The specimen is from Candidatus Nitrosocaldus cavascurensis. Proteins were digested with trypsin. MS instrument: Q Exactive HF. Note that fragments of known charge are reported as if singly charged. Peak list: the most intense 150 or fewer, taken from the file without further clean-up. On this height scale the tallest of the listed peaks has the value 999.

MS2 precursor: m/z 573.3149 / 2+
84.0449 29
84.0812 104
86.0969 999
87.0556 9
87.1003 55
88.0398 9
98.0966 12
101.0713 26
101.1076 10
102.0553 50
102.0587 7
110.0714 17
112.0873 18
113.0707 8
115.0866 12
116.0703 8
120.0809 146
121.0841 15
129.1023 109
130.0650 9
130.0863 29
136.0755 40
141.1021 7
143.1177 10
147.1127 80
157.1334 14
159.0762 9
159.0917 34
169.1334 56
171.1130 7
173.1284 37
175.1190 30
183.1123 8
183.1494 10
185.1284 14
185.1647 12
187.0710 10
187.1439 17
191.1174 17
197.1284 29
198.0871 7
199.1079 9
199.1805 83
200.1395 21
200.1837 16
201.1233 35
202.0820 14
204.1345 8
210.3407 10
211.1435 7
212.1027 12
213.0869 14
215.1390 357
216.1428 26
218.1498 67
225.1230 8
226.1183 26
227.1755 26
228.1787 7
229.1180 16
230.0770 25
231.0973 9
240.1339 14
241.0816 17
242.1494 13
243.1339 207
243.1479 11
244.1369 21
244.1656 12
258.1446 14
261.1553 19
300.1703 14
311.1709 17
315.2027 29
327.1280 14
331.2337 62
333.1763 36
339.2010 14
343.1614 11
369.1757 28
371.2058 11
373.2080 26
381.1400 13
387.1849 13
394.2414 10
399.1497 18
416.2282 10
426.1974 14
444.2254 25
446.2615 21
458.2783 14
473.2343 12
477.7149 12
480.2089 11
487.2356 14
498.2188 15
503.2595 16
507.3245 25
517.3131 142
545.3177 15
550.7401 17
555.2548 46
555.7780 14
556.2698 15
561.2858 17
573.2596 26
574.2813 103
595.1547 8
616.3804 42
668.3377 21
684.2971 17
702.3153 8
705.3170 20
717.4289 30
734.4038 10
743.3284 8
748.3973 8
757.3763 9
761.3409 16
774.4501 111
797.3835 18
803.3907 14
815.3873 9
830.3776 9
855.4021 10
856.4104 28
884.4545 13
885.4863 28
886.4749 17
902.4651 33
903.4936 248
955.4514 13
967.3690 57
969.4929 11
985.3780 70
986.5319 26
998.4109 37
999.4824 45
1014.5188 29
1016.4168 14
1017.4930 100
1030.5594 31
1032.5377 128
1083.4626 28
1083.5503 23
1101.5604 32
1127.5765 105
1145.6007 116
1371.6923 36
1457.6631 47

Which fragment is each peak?
y1 +K	147.11
y2 +A	218.15
y3 +I	331.23
y4 +W	517.31
y5 +V	616.38
y6 +T	717.43
y7 +G	774.45
y8 +E	903.49
y9 +E	1032.54
b2 +IE	243.13
b7	815.39
y1-H2O	129.10
y1-NH3	130.09
y2-H2O	200.14
y2-NH3	201.12
y8-H2O	885.49
y8-NH3	886.47
y9-H2O	1014.52
b2-H2O	225.12
b7-H2O	797.38
a2	215.14
internal IA-CO	157.13
internal GT	159.08
internal IA	185.13
internal EG	187.07
internal GTV-H2O	240.13
internal GTV	258.14
internal WI	300.17
internal WIA	371.21
internal EGTV	387.18
internal GTVW	444.23
imm E-H2O	84.04
imm K-NH3	84.08
imm L/I	86.10
imm K	101.11
imm E	102.06
imm W	159.09
imm L/I isotope	87.10
a2 isotope	216.14
b2 isotope	244.14

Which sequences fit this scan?
IEEGTVWIAK
Conf.: 0.99